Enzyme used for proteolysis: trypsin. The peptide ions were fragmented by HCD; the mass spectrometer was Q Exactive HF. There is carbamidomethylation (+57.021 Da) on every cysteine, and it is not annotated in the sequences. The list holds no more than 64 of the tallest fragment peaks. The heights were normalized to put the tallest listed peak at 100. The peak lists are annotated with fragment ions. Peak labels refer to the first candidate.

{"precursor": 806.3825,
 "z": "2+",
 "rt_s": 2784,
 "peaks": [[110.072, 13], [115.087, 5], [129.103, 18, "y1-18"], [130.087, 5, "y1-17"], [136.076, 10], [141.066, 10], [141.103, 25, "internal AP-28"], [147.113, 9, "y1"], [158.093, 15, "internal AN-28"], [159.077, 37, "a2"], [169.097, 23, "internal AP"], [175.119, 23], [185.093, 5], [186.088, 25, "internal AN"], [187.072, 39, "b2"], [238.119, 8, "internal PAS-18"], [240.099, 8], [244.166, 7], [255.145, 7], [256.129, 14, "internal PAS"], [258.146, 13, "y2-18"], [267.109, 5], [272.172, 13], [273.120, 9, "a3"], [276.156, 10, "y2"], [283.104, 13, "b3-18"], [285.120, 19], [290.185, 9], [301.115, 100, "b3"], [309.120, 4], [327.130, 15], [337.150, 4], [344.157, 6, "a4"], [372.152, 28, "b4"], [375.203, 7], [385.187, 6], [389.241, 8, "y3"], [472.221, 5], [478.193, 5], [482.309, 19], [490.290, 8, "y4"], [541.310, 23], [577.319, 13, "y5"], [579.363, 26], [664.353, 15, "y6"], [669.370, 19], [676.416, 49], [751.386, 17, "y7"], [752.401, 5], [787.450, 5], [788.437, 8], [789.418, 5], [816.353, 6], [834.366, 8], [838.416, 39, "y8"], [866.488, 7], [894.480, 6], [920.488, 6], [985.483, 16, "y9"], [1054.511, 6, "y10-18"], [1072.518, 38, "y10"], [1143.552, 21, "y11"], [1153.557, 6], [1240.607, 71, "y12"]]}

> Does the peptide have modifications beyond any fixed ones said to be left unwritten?
No, none.

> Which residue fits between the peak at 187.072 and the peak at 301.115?
For a gap of 114.043, the match is asparagine (N), with residue mass 114.043.

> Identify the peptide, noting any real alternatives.
DANAPASFSSSSTLEK
Confidence in the match: 0.99